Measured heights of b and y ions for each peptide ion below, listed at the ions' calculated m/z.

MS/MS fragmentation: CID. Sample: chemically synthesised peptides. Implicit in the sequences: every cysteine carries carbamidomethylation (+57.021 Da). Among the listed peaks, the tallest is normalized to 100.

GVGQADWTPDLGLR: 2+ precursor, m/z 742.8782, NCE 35
214.12: 1 b3, 288.20: 1 y2, 342.18: 4 b4, 345.22: 9 y3
386.22: 1 y7 2+, 413.21: 6 b5, 458.31: 17 y4, 479.26: 1 y8 2+
528.24: 9 b6, 572.29: 1 y10 2+, 573.34: 3 y5, 636.32: 2 y11 2+
670.39: 100 y6, 714.32: 25 b7, 714.37: 25 y13 2+, 771.44: 66 y7
815.37: 27 b8, 912.42: 1 b9, 957.52: 38 y8, 1027.45: 7 b10
1072.54: 37 y9, 1140.53: 6 b11, 1143.58: 29 y10, 1197.55: 1 b12
1271.64: 1 y11, 1310.64: 3 b13, 1328.66: 1 y12, 1427.73: 1 y13

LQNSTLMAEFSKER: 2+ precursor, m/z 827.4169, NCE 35
242.15: 2 b2, 304.16: 6 y2, 356.19: 6 b3, 432.26: 5 y3
433.72: 2 y7 2+, 443.22: 1 b4, 519.29: 25 y4, 544.27: 7 b5
555.78: 1 y9 2+, 606.31: 2 y10 2+, 649.82: 12 y11 2+, 657.36: 10 b6
666.36: 45 y5, 675.84: 3 b12 2+, 706.85: 83 y12 2+, 770.87: 35 y13 2+
788.40: 12 b7, 795.40: 97 y6, 859.43: 7 b8, 866.44: 77 y7
988.48: 6 b9, 997.48: 100 y8, 1110.56: 63 y9, 1135.55: 7 b10
1211.61: 27 y10, 1222.58: 2 b11, 1298.64: 20 y11, 1350.67: 4 b12
1412.68: 32 y12, 1479.71: 10 b13

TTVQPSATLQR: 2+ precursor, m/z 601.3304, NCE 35
175.12: 1 y1, 203.10: 4 b2, 302.17: 4 b3, 303.18: 2 y2
338.19: 1 y6 2+, 386.72: 4 y7 2+, 416.26: 3 y3, 430.23: 23 b4
450.75: 7 y8 2+, 500.28: 11 y9 2+, 517.31: 5 y4, 527.28: 1 b5
550.81: 1 y10 2+, 588.35: 2 y5, 614.31: 1 b6, 675.38: 3 y6
685.35: 2 b7, 772.43: 100 y7, 786.40: 1 b8, 899.48: 1 b9
900.49: 14 y8, 999.56: 3 y9, 1027.54: 1 b10

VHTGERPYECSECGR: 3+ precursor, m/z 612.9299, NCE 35
175.12: 1 y1, 196.59: 1 y3 2+, 198.11: 1 b4 2+, 232.14: 1 y2
237.13: 25 b2, 261.11: 1 y4 2+, 262.63: 1 b5 2+, 304.63: 1 y5 2+
338.18: 3 b3, 340.68: 1 b6 2+, 384.64: 1 y6 2+, 389.20: 1 b7 2+
392.17: 3 y3, 395.20: 1 b4, 470.74: 1 b8 2+, 521.21: 1 y4
524.25: 1 b5, 530.69: 1 y8 2+, 535.26: 1 b9 2+, 579.22: 1 y9 2+
657.27: 2 y10 2+, 680.35: 1 b6, 721.79: 2 y11 2+, 723.31: 1 b12 2+
750.30: 44 y12 2+, 768.28: 2 y6, 777.40: 1 b7, 800.83: 100 y13 2+
803.32: 1 b13 2+, 831.84: 1 b14 2+, 869.36: 1 y14 2+, 897.32: 1 y7
940.46: 1 b8, 1060.38: 1 y8, 1069.51: 1 b9, 1157.44: 1 y9
1229.54: 1 b10, 1445.61: 1 b12

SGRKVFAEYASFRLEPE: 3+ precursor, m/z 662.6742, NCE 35
215.13: 1 b4 2+, 245.11: 11 y2, 264.67: 1 b5 2+, 301.16: 1 b3
322.17: 1 y5 2+, 338.20: 1 b6 2+, 373.72: 1 b7 2+, 374.16: 1 y3
395.71: 1 y6 2+, 429.26: 1 b4, 438.24: 2 b8 2+, 439.22: 1 y7 2+
487.24: 1 y4, 519.77: 3 b9 2+, 528.33: 1 b5, 555.29: 4 b10 2+
556.27: 3 y9 2+, 598.81: 2 b11 2+, 620.80: 1 y10 2+, 643.34: 2 y5
656.31: 1 y11 2+, 672.34: 1 b12 2+, 675.39: 1 b6, 746.43: 1 b7
750.39: 3 b13 2+, 779.38: 1 y13 2+, 790.41: 3 y6, 806.93: 3 b14 2+
843.43: 1 y14 2+, 871.45: 100 b15 2+, 875.47: 2 b8, 877.44: 9 y7
919.98: 1 b16 2+, 921.48: 1 y15 2+, 948.48: 5 y8, 1038.54: 1 b9
1109.57: 1 b10, 1111.54: 2 y9, 1196.61: 1 b11, 1240.58: 1 y10
1311.62: 1 y11, 1343.67: 1 b12, 1458.69: 1 y12

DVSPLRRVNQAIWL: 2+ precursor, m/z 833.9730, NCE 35
302.13: 1 b3, 318.18: 2 y2, 399.19: 1 b4, 431.27: 1 y3
500.29: 1 y8 2+, 502.30: 1 y4, 512.27: 1 b5, 519.30: 1 b9 2+
578.34: 1 y9 2+, 583.33: 2 b10 2+, 618.84: 3 b11 2+, 630.36: 1 y5
668.37: 1 b6, 675.39: 5 b12 2+, 683.41: 3 y11 2+, 726.93: 4 y12 2+
744.40: 1 y6, 768.43: 8 b13 2+, 776.46: 100 y13 2+, 824.47: 3 b7
843.47: 1 y7, 923.54: 1 b8, 999.57: 2 y8, 1037.59: 1 b9
1155.67: 1 y9, 1165.64: 1 b10, 1236.68: 1 b11, 1349.76: 1 b12
1365.81: 1 y11, 1452.84: 1 y12, 1551.91: 1 y13

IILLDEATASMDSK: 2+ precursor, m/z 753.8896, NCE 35
227.18: 15 b2, 234.14: 6 y2, 340.26: 31 b3, 349.17: 13 y3
370.17: 1 y7 2+, 453.34: 14 b4, 470.21: 1 y9 2+, 480.21: 24 y4
567.24: 73 y5, 568.37: 28 b5, 584.26: 7 y11 2+, 638.28: 45 y6
640.81: 46 y12 2+, 697.35: 24 y13 2+, 697.41: 24 b6, 739.33: 57 y7
768.45: 16 b7, 810.37: 36 y8, 869.50: 18 b8, 939.41: 32 y9
940.53: 42 b9, 1027.57: 12 b10, 1054.44: 100 y10, 1158.61: 4 b11
1167.52: 52 y11, 1273.63: 10 b12, 1280.60: 73 y12, 1360.67: 7 b13
1393.69: 1 y13

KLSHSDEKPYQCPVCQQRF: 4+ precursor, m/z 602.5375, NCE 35
185.11: 1 b5 3+, 223.45: 1 b6 3+, 242.19: 1 b2, 277.16: 1 b5 2+
309.16: 1 b8 3+, 322.19: 5 y2, 329.22: 2 b3, 334.67: 1 b6 2+
369.67: 13 y5 2+, 399.19: 2 b7 2+, 419.21: 1 y6 2+, 438.55: 2 b11 3+
450.25: 11 y3, 463.24: 2 b8 2+, 466.28: 3 b4, 467.73: 23 y7 2+
491.90: 31 b12 3+, 547.75: 30 y8 2+, 578.30: 23 y4, 580.60: 5 y13 3+
593.30: 3 b10 2+, 610.62: 5 b15 3+, 611.78: 2 y9 2+, 647.96: 3 y15 3+
653.30: 4 b16 3+, 657.33: 11 b11 2+, 668.34: 3 b6, 693.31: 1 y10 2+
693.64: 1 y16 3+, 695.99: 4 b17 3+, 737.34: 51 b12 2+, 738.34: 100 y5
748.02: 4 b18 3+, 760.35: 9 y18 3+, 785.87: 1 b13 2+, 797.38: 2 b7
805.88: 1 y12 2+, 835.40: 39 b14 2+, 837.40: 5 y6, 870.40: 2 y13 2+
915.42: 4 b15 2+, 925.47: 1 b8, 927.92: 1 y14 2+, 934.46: 12 y7
971.43: 1 y15 2+, 979.45: 2 b16 2+, 1022.53: 1 b9, 1083.48: 1 y17 2+
1094.49: 1 y8, 1185.59: 1 b10, 1313.65: 1 b11, 1482.66: 1 y11

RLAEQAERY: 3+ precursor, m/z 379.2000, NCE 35
171.12: 1 b3 2+, 182.08: 19 y1, 234.12: 3 y3 2+, 235.64: 10 b4 2+
269.63: 36 y4 2+, 270.19: 36 b2, 299.67: 100 b5 2+, 333.66: 24 y5 2+
335.19: 52 b6 2+, 338.18: 10 y2, 341.23: 29 b3, 398.19: 2 y6 2+
399.71: 4 b7 2+, 433.70: 1 y7 2+, 467.22: 74 y3, 470.27: 41 b4
477.76: 21 b8 2+, 490.25: 1 y8 2+, 538.26: 88 y4, 598.33: 24 b5
666.32: 3 y5, 669.37: 2 b6, 795.36: 1 y6, 798.41: 1 b7

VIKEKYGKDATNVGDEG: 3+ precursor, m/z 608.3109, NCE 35
171.13: 1 b3 2+, 205.08: 2 y2, 213.16: 3 b2, 299.70: 1 b5 2+
320.11: 2 y3, 341.25: 3 b3, 377.13: 3 y4, 381.23: 1 b6 2+
470.30: 3 b4, 473.79: 6 b8 2+, 476.20: 4 y5, 503.23: 2 y10 2+
531.30: 5 b9 2+, 531.74: 7 y11 2+, 566.82: 3 b10 2+, 590.24: 4 y6
598.39: 1 b5, 613.27: 1 y12 2+, 617.35: 5 b11 2+, 674.37: 17 b12 2+
677.32: 1 y13 2+, 691.29: 2 y7, 723.90: 52 b13 2+, 741.84: 9 y14 2+
752.41: 25 b14 2+, 761.46: 3 b6, 762.33: 2 y8, 805.89: 56 y15 2+
809.93: 100 b15 2+, 818.48: 1 b7, 862.43: 4 y16 2+, 874.45: 12 b16 2+
877.35: 1 y9, 946.57: 1 b8, 1005.45: 1 y10, 1061.60: 1 b9
1062.47: 1 y11, 1132.64: 1 b10, 1225.53: 1 y12, 1233.68: 1 b11
1353.63: 1 y13, 1482.67: 1 y14, 1503.82: 1 b14

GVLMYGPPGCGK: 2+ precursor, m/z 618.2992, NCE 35
204.13: 1 y2, 270.18: 16 b3, 308.15: 2 y6 2+, 364.16: 2 y3
401.22: 13 b4, 418.19: 2 y8 2+, 421.19: 6 y4, 483.71: 9 y9 2+
518.24: 7 y5, 540.25: 34 y10 2+, 564.29: 53 b5, 589.79: 1 y11 2+
615.29: 1 y6, 621.31: 1 b6, 672.31: 100 y7, 718.36: 2 b7
815.41: 2 b8, 835.38: 71 y8, 872.43: 1 b9, 966.42: 22 y9
1032.46: 4 b10, 1079.50: 3 y10, 1089.49: 2 b11

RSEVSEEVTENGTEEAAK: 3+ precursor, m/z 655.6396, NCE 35
187.10: 1 b3 2+, 218.15: 8 y2, 244.14: 5 b2, 274.14: 1 y5 2+
280.15: 1 b5 2+, 289.19: 9 y3, 324.66: 1 y6 2+, 344.67: 2 b6 2+
353.17: 1 y7 2+, 373.18: 6 b3, 409.19: 20 b7 2+, 410.20: 10 y8 2+
418.23: 16 y4, 458.72: 56 b8 2+, 472.25: 15 b4, 474.72: 5 y9 2+
509.25: 75 b9 2+, 525.24: 39 y10 2+, 547.27: 21 y5, 559.28: 19 b5
573.77: 24 b10 2+, 574.78: 25 y11 2+, 630.79: 100 b11 2+, 639.30: 10 y12 2+
648.32: 13 y6, 659.30: 1 b12 2+, 688.33: 19 b6, 703.82: 3 y13 2+
705.34: 62 y7, 709.82: 14 b13 2+, 747.33: 4 y14 2+, 774.34: 15 b14 2+
796.87: 4 y15 2+, 817.37: 64 b7, 819.38: 83 y8, 838.87: 26 b15 2+
861.39: 2 y16 2+, 874.38: 46 b16 2+, 909.90: 67 b17 2+, 916.44: 66 b8
948.43: 30 y9, 1017.48: 14 b9, 1049.47: 32 y10, 1146.53: 8 b10
1148.54: 3 y11, 1260.57: 1 b11, 1277.59: 1 y12, 1317.59: 1 b12
1418.64: 1 b13